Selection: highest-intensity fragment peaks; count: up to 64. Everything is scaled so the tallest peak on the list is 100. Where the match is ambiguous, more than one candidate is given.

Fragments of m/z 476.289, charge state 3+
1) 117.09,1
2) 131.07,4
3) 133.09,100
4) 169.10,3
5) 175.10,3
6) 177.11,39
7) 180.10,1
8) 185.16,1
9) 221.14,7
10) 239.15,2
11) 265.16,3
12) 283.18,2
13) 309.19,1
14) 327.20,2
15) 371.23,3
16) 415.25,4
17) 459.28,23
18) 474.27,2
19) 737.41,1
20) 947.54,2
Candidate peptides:
* LVPAVPLSQLHPR (60%)
Measured neutral mass: 1425.845 Da
Annotation:
* 737.41 = y6
* 947.54 = y8
* 474.27 = y8++
* 185.16 = a2

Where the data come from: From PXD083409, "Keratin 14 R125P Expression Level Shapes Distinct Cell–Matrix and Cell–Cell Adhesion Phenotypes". Derived from Homo sapiens. Enzyme: trypsin. Measurements were performed with Q Exactive HF as the instrument.